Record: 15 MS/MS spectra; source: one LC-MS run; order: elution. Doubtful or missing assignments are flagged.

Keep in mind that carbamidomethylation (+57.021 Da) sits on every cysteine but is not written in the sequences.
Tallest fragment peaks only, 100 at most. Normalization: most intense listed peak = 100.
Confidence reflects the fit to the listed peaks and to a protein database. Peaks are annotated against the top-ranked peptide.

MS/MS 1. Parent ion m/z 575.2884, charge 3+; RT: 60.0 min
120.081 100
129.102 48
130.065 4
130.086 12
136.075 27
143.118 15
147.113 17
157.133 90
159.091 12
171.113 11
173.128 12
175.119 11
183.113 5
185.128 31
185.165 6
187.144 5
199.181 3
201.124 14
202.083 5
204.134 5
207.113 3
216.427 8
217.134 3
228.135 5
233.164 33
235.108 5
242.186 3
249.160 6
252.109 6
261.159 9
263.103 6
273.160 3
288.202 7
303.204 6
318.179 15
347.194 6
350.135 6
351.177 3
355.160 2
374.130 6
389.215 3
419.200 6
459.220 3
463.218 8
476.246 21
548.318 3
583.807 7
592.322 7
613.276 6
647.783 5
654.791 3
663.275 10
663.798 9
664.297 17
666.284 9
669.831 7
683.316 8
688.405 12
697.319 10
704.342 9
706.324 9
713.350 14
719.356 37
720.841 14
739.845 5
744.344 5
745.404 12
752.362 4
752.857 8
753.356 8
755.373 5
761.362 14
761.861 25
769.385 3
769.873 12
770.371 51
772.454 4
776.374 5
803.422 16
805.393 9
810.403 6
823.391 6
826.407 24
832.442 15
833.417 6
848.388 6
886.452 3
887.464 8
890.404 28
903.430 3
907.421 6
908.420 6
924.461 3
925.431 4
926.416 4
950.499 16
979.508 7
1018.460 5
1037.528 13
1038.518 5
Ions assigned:
147.113  y1
303.204  y3
697.319  y6
810.403  y7
925.431  y8
463.218  y8++
583.807  y10++
669.831  y12++
713.350  y13++
770.371  y14++
185.128  b2
654.791  b12++
739.845  b14++
129.102  y1-H2O
130.086  y1-NH3
907.421  y8-H2O
704.342  y13-H2O++
761.362  y14-H2O++
761.861  y14-NH3++
157.133  a2
374.130  int(NSGD)
908.420  y8-H2O M+1
Candidate peptides:
  AINSGDIKDLNELGVK with a calcium ion in place of two protons (+37.947 Da) (unlocalised) | 0.90
Protein match: Peptide ABC transporter substrate-binding protein (IGS65_006550, A0AAX1K1D8)

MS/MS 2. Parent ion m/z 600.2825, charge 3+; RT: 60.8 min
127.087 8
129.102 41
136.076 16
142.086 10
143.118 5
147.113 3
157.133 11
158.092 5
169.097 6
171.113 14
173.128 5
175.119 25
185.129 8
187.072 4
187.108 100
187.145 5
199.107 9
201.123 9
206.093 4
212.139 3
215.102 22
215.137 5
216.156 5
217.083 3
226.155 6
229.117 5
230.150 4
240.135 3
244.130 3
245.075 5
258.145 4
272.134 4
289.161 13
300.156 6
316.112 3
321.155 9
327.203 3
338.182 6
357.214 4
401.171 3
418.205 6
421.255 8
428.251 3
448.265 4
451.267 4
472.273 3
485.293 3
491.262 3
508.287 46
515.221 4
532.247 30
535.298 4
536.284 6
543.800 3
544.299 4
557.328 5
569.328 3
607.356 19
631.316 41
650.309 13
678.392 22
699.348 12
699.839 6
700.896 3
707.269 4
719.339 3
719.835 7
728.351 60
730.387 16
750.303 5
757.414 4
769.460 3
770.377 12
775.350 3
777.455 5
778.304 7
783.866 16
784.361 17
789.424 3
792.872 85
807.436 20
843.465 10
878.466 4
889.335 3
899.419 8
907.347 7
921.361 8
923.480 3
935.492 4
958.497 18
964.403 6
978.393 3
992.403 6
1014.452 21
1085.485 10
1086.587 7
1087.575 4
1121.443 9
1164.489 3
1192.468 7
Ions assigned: none
Candidate peptides: no reliable match

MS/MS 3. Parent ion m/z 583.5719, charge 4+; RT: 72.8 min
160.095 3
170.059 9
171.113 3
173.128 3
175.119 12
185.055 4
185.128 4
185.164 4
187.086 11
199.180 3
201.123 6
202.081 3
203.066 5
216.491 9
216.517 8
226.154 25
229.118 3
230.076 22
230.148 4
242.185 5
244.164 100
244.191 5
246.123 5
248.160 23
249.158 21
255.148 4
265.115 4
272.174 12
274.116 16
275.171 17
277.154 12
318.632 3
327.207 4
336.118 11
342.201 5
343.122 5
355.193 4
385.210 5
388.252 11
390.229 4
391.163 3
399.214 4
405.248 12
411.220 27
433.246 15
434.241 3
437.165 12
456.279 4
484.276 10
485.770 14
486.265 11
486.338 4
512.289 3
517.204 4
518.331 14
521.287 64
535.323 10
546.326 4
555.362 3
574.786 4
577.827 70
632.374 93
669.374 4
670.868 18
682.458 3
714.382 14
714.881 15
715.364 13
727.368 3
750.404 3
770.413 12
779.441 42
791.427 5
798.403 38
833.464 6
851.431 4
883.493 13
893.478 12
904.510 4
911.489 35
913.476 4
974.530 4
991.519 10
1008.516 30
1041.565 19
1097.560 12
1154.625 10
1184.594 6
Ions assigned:
244.164  y2
715.364  y7
485.770  y9++
1041.565  y10
521.287  y10++
577.827  y11++
670.868  y12++
714.382  y13++
242.185  b2
405.248  b3
518.331  b4
904.510  b8
226.154  y2-H2O
355.193  y3-H2O
229.118  y4-NH3++
798.403  y15-H2O++
714.881  y13++ M+1
Candidate peptides:
  LKYILSDASWIAVRPSGTEPK | 0.99
Protein match: Phosphoglucomutase (IGS65_002860, A0AAX1K4R5) | Residues whose order the peaks leave open: L1-K2, L5-A8, V13-R14, P15-E19, P20-K21

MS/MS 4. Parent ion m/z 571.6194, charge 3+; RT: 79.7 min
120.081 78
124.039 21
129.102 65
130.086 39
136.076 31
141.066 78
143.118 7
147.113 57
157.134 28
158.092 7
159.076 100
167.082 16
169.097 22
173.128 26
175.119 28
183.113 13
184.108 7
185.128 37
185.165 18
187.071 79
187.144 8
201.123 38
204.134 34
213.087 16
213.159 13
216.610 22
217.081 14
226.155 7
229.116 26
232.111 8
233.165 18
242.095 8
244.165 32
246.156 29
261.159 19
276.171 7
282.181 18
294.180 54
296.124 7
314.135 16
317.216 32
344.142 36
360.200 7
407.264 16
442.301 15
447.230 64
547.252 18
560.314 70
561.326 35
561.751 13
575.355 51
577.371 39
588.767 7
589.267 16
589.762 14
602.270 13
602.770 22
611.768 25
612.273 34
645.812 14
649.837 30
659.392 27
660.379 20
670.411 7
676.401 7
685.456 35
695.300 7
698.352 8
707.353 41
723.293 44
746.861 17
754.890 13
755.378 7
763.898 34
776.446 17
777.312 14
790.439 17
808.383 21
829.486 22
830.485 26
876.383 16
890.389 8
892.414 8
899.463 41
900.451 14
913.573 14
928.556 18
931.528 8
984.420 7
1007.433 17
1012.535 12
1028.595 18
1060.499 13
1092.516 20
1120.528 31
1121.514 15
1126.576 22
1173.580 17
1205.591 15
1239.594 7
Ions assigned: none
Candidate peptides: unidentified

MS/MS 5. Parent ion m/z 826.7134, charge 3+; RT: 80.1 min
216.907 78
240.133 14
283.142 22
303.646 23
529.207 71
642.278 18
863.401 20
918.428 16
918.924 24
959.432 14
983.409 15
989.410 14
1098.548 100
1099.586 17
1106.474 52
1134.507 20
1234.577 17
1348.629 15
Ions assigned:
863.401  y7
1106.474  y9
1234.577  y10
918.428  y15++
1134.507  y19++
959.432  y8-H2O
918.924  y15++ M+1
Candidate peptides:
  IPGQ[Deamidated]MDPDEFIKENSEEELEK | 0.45
  IPGQMDPDEFIKENSEEELEK at M+1 | 0.10
  IPGQMDPDEFIKEN[Deamidated]SEEELEK | 0.10

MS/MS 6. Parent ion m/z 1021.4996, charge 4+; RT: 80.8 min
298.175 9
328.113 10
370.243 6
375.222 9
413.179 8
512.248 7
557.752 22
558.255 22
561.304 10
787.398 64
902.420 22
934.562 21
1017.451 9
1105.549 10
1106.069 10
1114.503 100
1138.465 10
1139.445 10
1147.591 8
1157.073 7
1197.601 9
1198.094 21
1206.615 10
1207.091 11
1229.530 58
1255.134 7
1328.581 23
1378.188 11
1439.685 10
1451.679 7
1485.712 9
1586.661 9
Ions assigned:
375.222  y3
561.304  y4
787.398  y6
902.420  y7
1017.451  y8
1114.503  y9
557.752  y9++
1229.530  y10
1328.581  y11
370.243  b3
934.562  b8
1105.549  b19++
1206.615  b21++
1378.188  b24++
1147.591  b20-NH3++
1197.601  b21-H2O++
1198.094  b21-NH3++
328.113  int(DPD)
413.179  int(PEW)
512.248  int(PEWV)
558.255  y9++ M+1
Candidate peptides:
  LQKPKPIEPE[Methyl]DLDCNHPIATTITEVDPDDPEWVEK | 0.15
  LQKPKPIEPEDLD[Methyl]CNHPIATTITEVDPDDPEWVEK | 0.10
  LQKPKPIEPED[Methyl]LDCNHPIATTITEVDPDDPEWVEK | 0.10

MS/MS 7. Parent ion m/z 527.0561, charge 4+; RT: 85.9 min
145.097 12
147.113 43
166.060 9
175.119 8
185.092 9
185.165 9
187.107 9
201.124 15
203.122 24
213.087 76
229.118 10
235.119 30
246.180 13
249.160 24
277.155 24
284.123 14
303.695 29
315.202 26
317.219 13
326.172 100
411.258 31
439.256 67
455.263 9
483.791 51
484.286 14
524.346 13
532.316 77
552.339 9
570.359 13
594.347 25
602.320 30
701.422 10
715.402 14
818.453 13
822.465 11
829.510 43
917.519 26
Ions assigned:
147.113  y1
246.180  y2
317.219  y3
701.422  y6
829.510  y7
483.791  y8++
532.316  y9++
326.172  b3
439.256  b4
552.339  b5
715.402  b6
411.258  a4
524.346  a5
185.092  int(PD-CO)
201.124  int(DI-CO)
213.087  int(PD)
229.118  int(DI)
235.119  int(PH)
249.160  int(IY-CO)
277.155  int(IY)
602.320  int(PDIIY)
Candidate peptides:
  IPDIIYIVDPHKE[Methyl]QIAVK | 0.85
Protein match: Small ribosomal subunit protein uS2 (rpsB, Q8DS11) | Residues whose order the peaks leave open: I1-D3, I7-D9, E13-I15

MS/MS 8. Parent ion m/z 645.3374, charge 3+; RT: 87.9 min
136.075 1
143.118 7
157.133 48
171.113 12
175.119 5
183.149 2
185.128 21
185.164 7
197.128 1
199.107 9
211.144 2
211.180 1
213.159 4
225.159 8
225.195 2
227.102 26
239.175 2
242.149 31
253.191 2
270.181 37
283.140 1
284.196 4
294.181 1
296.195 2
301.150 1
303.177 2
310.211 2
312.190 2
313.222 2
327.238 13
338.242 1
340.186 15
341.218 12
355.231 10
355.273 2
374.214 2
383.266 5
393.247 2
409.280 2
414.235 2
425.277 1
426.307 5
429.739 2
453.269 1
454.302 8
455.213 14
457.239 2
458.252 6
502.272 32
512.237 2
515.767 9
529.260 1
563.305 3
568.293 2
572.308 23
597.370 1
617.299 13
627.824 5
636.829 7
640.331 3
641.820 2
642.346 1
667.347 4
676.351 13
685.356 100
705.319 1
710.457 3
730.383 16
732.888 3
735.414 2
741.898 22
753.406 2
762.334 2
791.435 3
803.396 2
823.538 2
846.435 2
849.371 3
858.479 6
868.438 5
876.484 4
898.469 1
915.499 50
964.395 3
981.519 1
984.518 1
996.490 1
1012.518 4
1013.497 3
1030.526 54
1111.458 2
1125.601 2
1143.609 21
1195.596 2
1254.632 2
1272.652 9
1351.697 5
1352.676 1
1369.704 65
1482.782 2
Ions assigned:
175.119  y1
705.319  y6
762.334  y7
849.371  y8
964.395  y9
1111.458  y10
846.435  y16++
597.370  b6
710.457  b7
823.538  b8
Candidate peptides:
  KNLLGALLFDSGNTAEDR | 0.60

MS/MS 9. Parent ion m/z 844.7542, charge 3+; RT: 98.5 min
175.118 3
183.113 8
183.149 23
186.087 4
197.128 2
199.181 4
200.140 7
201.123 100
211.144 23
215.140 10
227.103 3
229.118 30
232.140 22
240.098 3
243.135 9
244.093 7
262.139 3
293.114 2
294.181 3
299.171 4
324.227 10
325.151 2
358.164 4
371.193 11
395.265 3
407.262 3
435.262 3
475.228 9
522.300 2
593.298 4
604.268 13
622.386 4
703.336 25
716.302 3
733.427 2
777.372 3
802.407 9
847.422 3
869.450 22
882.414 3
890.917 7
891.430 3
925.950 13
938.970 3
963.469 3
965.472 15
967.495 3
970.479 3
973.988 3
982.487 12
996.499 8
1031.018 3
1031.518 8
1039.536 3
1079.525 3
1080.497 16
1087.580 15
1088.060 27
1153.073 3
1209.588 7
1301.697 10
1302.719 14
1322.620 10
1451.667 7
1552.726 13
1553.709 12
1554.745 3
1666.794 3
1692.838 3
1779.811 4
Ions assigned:
175.118  y1
232.140  y2
475.228  y4
604.268  y5
703.336  y6
802.407  y7
965.472  y8
1080.497  y9
1553.709  y13
1666.794  y14
890.917  y15++
1039.536  y18++
1088.060  y19++
229.118  b2
358.164  b3
882.414  y15-NH3++
973.988  y17-H2O++
1031.018  y18-NH3++
1079.525  y19-NH3++
201.123  a2
183.149  int(PL-CO)
186.087  int(AN)
197.128  int(LT-H2O)
211.144  int(PL)
215.140  int(LT)
227.103  int(EP)
243.135  int(IE)
244.093  int(QD)
299.171  int(LAN)
324.227  int(PLL)
395.265  int(PLLA)
Candidate peptides:
  DIEPLLANLTEN[Deamidated]KDYVVEQDGR | 0.25
  DIEPLLAN[Deamidated]LTENKDYVVEQDGR | 0.15
  DIEPLLANLTENKDYVVEQDGR at M+1 | 0.05

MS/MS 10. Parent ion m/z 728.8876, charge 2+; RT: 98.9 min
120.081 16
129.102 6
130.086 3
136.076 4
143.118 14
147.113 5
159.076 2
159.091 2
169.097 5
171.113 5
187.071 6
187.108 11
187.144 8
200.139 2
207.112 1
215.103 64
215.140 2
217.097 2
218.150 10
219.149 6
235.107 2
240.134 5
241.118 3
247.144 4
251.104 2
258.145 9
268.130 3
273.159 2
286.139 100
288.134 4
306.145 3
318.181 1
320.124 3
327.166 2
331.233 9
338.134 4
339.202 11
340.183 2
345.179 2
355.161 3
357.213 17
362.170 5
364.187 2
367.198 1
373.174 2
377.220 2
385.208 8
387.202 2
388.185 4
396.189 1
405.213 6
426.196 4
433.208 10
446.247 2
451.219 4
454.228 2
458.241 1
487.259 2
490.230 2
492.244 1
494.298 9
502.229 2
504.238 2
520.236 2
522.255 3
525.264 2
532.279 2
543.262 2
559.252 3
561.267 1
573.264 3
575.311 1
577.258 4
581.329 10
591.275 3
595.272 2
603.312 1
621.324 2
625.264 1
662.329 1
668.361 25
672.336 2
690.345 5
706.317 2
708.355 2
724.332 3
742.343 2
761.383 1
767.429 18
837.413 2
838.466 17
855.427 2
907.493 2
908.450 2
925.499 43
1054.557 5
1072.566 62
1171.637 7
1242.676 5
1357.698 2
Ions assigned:
147.113  y1
218.150  y2
331.233  y3
494.298  y4
581.329  y5
668.361  y6
767.429  y7
838.466  y8
925.499  y9
1072.566  y10
1171.637  y11
1242.676  y12
1357.698  y13
215.103  b2
286.139  b3
385.208  b4
532.279  b5
690.345  b7
129.102  y1-H2O
130.086  y1-NH3
200.139  y2-H2O
907.493  y9-H2O
1054.557  y10-H2O
268.130  b3-H2O
367.198  b4-H2O
672.336  b7-H2O
187.108  a2
258.145  a3
357.213  a4
143.118  int(AV-CO)
159.076  int(SA)
171.113  int(AV)
187.071  int(DA)
207.112  int(FS-CO)
217.097  int(FS-H2O)
219.149  int(VF-CO)
235.107  int(FS)
247.144  int(VF)
251.104  int(SY)
288.134  int(FSA-H2O)
306.145  int(FSA)
318.181  int(AVF)
320.124  int(SSY-H2O)
338.134  int(SSY)
345.179  int(SAVS)
364.187  int(SYL)
405.213  int(AVFS)
433.208  int(DAVF)
451.219  int(SSYL)
120.081  imm(F)
136.076  imm(Y)
Candidate peptides:
  VDAVFSAVSSYLAK | 0.99
Protein match: DNA-binding protein HU (hup, Q9XB21) | Residues whose order the peaks leave open: none

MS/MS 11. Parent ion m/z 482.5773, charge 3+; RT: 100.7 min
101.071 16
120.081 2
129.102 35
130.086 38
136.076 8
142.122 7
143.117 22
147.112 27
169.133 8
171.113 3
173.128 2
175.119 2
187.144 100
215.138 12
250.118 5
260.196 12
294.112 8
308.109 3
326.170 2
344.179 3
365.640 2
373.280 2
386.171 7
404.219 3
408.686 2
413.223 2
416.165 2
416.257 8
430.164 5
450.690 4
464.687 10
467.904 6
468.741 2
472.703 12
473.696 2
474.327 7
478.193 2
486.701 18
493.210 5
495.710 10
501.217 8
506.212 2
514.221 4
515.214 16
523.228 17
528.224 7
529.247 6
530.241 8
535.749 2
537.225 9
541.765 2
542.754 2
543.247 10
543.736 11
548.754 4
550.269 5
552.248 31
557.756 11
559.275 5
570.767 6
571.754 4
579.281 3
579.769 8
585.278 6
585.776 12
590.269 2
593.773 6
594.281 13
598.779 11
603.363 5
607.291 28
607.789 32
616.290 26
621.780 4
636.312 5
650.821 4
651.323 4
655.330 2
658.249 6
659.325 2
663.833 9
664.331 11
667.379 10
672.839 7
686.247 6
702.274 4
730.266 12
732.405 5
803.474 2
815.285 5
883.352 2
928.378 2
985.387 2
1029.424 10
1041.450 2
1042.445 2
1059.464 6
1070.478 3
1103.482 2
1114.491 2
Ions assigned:
147.112  y1
260.196  y2
373.280  y3
187.144  y3++
474.327  y4
603.363  y5
559.275  y9++
616.290  y10++
672.839  y11++
215.138  b2
730.266  b6
129.102  y1-H2O
130.086  y1-NH3
468.741  y8-H2O++
550.269  y9-H2O++
607.291  y10-H2O++
607.789  y10-NH3++
663.833  y11-H2O++
702.274  a6
326.170  int(IET-H2O)
344.179  int(IET)
136.076  imm(Y)
664.331  y11-H2O++ M+1
Candidate peptides:
  TINYEAIETLLK, carrying a calcium ion in place of two protons (+37.947 Da) at an undetermined site | 0.90

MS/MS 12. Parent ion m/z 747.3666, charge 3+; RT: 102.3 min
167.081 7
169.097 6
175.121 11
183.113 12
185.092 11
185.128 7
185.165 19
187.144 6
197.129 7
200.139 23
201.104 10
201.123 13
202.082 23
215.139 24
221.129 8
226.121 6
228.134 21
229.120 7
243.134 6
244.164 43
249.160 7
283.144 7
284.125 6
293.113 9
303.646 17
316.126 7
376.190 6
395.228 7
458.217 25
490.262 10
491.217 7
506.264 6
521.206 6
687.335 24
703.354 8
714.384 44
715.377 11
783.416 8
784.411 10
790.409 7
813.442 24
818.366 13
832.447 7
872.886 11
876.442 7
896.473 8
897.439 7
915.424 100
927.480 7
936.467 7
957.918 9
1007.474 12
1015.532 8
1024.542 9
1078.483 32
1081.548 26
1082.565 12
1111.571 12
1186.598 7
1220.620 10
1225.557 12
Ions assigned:
395.228  y3
687.335  y5
818.366  y6
915.424  y7
458.217  y7++
1078.483  y8
1225.557  y9
202.082  b2
714.384  b7
813.442  b8
1015.532  b10
506.264  y4-H2O
896.473  b9-H2O
703.354  b13-NH3++
521.206  int(PMYE)
Candidate peptides:
  SNGKLN[Deamidated]VVTTFYPMYEFTK | 0.70
  SN[Deamidated]GKLNVVTTFYPMYEFTK | 0.25
Protein match: Zinc ABC transporter substrate-binding protein AdcA (IGS65_001820, A0AAX1K462)

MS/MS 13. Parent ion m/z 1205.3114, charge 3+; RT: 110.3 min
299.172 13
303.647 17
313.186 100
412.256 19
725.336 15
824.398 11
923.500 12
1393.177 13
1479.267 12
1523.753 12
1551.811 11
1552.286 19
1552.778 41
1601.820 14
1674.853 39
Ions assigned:
725.336  y6
923.500  y8
1674.853  y15
1551.811  y29++
313.186  b3
412.256  b4
299.172  int(AQV)
Candidate peptides:
  IAQVVGPVVDVAFATDDKLPEINNALVVYKDGDK at M+1 | 0.55

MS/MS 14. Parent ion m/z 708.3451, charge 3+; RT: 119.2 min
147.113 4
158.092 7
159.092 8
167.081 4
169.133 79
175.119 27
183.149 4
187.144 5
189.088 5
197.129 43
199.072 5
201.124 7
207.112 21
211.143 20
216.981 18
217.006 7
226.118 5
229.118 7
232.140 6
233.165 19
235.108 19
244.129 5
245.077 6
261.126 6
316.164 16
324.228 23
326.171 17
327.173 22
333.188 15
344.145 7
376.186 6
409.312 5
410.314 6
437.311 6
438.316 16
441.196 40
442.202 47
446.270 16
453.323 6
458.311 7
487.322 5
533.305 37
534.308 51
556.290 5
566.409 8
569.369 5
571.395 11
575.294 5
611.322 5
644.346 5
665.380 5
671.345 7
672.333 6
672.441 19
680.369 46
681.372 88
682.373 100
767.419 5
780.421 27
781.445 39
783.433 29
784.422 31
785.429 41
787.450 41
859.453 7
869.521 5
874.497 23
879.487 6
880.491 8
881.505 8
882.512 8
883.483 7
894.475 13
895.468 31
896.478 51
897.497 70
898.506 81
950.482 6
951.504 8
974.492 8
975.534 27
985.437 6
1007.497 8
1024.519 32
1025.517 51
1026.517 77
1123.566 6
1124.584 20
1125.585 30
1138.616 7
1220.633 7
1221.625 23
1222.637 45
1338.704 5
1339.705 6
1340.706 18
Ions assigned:
175.119  y1
458.311  y4
571.395  y5
672.441  y6
874.497  y8
975.534  y9
1138.616  y10
376.186  b3
985.437  b8
158.092  y1-NH3
233.165  a2
Candidate peptides:
  IFDFSDPYYTSN[Deamidated]TLLAVR | 0.80

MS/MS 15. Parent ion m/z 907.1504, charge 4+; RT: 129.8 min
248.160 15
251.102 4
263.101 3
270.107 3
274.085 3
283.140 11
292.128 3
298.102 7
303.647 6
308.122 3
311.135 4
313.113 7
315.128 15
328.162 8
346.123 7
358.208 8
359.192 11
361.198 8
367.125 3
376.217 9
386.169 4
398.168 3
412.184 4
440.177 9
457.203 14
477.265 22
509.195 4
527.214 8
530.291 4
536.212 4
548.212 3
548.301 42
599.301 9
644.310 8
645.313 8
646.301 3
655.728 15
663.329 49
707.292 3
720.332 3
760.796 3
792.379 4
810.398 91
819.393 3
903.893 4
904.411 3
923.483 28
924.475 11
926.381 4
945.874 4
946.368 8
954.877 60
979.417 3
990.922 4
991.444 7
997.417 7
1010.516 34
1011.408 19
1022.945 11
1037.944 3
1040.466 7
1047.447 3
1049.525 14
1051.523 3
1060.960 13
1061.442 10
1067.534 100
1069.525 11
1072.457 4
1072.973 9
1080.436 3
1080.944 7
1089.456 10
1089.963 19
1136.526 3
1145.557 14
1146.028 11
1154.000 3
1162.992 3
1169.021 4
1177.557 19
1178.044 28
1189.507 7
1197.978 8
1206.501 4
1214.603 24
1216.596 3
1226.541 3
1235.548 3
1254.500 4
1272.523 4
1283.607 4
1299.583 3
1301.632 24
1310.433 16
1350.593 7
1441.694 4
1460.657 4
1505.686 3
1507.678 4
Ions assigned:
248.160  y2
376.217  y3
477.265  y4
548.301  y5
663.329  y6
810.398  y7
923.483  y8
1010.516  y9
1067.534  y10
1214.603  y11
1301.632  y12
1505.686  y14
979.417  y18++
1022.945  y19++
1177.557  y22++
1299.583  y24++
328.162  b4
457.203  b5
707.292  b7
358.208  y3-H2O
359.192  y3-NH3
530.291  y5-H2O
645.313  y6-H2O
646.301  y6-NH3
792.379  y7-H2O
1049.525  y10-H2O
1441.694  y14-CH4SO
1169.021  y22-NH3++
1226.541  y23-NH3++
311.135  b4-NH3
440.177  b5-NH3
527.214  b6-NH3
1011.408  b10-NH3
1254.500  b12-H2O
251.102  int(SY)
263.101  int(FD)
292.128  int(SFG)
308.122  int(SYG)
315.128  int(ANE)
346.123  int(TED)
386.169  int(AANE)
Candidate peptides:
  AAANESYGYTEDPIVSSDIVGM[Oxidation]SFGSLFDATQTK and a calcium ion in place of two protons (+37.947 Da), position not fixed by the fragments | 0.90
Protein match: Glyceraldehyde-3-phosphate dehydrogenase (gapC, Q8DVV3)

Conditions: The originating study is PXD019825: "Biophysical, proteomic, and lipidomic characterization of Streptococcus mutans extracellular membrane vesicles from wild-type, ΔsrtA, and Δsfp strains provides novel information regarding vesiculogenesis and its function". Organism: Streptococcus mutans serotype C. Recorded for this sample: material: cytoplasmic membrane; medium: Terleckyj defined medium; genotype: srtA deletion. Protein digestion was performed with trypsin. Acquired on Q Exactive HF.